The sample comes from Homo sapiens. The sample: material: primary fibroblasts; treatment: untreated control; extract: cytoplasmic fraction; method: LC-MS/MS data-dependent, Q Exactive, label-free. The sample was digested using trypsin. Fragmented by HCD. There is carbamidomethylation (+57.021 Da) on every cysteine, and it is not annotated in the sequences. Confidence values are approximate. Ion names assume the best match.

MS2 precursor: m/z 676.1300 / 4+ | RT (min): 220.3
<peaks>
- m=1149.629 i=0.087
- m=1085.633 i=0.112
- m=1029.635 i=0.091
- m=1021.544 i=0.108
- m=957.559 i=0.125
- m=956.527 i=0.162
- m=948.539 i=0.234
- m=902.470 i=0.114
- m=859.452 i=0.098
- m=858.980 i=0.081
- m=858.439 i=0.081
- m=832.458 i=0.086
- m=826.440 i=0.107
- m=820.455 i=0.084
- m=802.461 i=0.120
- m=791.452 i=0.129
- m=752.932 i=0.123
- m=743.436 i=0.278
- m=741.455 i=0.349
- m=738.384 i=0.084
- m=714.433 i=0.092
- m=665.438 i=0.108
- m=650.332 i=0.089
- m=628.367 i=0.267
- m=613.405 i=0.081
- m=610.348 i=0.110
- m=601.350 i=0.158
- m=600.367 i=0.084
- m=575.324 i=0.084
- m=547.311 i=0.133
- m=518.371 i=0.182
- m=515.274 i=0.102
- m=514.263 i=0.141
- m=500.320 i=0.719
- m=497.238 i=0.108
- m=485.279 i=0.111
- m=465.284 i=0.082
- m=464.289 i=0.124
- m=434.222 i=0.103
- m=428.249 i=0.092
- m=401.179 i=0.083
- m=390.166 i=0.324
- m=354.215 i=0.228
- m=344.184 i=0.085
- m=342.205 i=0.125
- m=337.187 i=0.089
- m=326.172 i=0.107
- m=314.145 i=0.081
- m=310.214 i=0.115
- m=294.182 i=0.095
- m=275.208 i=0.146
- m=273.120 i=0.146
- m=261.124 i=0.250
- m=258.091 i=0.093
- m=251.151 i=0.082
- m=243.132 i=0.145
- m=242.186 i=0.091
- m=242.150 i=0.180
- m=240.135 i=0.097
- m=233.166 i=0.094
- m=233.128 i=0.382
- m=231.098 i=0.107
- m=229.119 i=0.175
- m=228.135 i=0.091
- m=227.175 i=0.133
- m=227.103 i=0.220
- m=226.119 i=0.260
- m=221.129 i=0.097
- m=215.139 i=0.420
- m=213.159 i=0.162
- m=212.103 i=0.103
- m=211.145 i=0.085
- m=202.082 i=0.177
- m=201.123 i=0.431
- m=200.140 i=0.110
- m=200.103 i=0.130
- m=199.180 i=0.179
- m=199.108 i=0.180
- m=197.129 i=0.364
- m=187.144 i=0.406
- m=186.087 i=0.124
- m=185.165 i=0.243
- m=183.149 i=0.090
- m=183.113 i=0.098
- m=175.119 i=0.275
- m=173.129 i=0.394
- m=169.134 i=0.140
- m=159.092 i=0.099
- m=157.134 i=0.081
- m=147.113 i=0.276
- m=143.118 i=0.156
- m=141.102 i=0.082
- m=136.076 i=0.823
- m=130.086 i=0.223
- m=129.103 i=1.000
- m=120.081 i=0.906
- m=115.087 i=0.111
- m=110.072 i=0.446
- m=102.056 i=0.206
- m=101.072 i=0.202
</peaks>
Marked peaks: imm(Q) 101.072; imm(E) 102.056; imm(F) 120.081; y1-H2O 129.103; y1-NH3 130.086; y1 147.113; a2 173.129; b2-H2O 183.113; b2 201.123; y4-NH3++ 242.150; internal SNA 273.120; y2 275.208; internal NAQ 314.145; internal TEL-H2O 326.172; internal ELV 342.205; internal TEL 344.184; internal PQK 354.215; internal SNAQ 401.179; b5-NH3 497.238; y4 500.320; b5 514.263; y9++ 575.324; y5 613.405; b7-NH3 738.384; y6-NH3 743.436; y12++ 752.932; y13++ 802.461; b15-NH3++ 832.458; y8 1021.544; y18-H2O++ 1085.633; y9 1149.629
Proposed peptide: ISNAQLQTELVEILKNM(ox)FLPQKK
Confidence: 0.90
Alternatives: n/a
Elemental formula: C121H205N31O36S
Precursor error: +0.9 ppm
From protein: Cullin-5 (CUL5, Q93034)
Order taken from the database: I1-S2, N3-Q5, L6-L10, E12-L14, N16-F18, P20-Q21